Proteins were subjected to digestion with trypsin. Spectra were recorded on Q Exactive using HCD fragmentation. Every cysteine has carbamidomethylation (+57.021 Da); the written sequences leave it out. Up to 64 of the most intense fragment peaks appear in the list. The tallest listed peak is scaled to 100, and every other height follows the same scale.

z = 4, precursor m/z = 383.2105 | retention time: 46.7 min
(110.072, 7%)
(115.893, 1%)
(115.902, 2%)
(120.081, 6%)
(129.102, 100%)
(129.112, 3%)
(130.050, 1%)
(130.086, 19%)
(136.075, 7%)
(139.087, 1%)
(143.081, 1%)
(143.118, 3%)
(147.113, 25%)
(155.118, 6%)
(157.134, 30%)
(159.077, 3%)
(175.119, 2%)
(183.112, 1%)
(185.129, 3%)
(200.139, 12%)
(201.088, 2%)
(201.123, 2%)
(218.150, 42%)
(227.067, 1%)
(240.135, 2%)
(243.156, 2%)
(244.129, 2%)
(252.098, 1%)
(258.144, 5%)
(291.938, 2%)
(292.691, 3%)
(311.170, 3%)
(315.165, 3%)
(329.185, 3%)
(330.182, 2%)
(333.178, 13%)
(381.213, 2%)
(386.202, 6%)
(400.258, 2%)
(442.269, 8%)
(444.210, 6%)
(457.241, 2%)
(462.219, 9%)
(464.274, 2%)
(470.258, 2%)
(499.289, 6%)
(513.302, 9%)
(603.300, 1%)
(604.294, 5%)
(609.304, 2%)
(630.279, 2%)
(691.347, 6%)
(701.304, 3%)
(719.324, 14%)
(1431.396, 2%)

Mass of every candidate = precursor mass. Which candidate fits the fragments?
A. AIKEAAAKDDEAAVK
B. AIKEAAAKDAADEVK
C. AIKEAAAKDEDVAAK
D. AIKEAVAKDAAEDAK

Result: D, AIKEAVAKDAAEDAK.

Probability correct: 99%
Assignments: 147.113 = y1; 218.150 = y2; 333.178 = y3; 462.219 = y4; 604.294 = y6; 719.324 = y7; 609.304 = y12^2+; 185.129 = b2; 442.269 = b4; 513.302 = b5; 499.289 = b10^2+; 129.102 = y1-H2O; 130.086 = y1-NH3; 200.139 = y2-H2O; 201.123 = y2-NH3; 315.165 = y3-H2O; 444.210 = y4-H2O; 701.304 = y7-H2O; 157.134 = a2; 143.081 = AA internal; 201.088 = EA internal; 240.135 = KE-H2O internal; 244.129 = KD internal; 258.144 = KE internal; 311.170 = KEA-H2O internal; 329.185 = KEA internal; 386.202 = AKDA internal